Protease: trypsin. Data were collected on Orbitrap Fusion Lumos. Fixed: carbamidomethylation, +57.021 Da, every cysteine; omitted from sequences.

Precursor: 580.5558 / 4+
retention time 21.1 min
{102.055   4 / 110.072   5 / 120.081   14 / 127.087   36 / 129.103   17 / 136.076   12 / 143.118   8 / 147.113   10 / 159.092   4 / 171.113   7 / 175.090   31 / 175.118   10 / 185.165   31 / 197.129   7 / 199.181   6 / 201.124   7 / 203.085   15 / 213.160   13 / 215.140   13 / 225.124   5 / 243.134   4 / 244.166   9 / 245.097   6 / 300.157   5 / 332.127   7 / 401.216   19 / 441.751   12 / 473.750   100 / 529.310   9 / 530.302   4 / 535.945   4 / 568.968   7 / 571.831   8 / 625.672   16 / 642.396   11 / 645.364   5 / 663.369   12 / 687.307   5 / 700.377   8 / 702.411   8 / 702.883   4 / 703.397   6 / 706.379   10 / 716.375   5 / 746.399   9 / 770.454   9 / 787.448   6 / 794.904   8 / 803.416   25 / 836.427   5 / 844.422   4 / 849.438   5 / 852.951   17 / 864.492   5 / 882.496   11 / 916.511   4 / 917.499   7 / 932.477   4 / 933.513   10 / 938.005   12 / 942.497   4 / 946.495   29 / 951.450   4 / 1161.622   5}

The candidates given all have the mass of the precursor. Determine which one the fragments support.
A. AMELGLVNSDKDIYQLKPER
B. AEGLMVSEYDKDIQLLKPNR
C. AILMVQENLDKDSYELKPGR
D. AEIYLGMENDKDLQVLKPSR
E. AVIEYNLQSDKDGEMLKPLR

AMELGLVNSDKDIYQLKPER, labeled A.

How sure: 0.99
Peak identities: a2 at 175.090, y13^2 at 803.416, y3 at 401.216, y14^2 at 852.951, y16^3 at 625.672, b2 at 203.085, Imm-Y at 136.076, y16^2 at 938.005, y17^3 at 663.369, y5 at 642.396, y7 at 933.513, y1 at 175.118, y18^3 at 706.379, y4 at 529.310, y12^2 at 746.399, y6 at 770.454, y13-NH3^2 at 794.904, y14^3 at 568.968, b3 at 332.127, y10^2 at 645.364, internal-ELG at 300.157, y9 at 1161.622, y11^2 at 702.883, y13^3 at 535.945, Imm-E at 102.055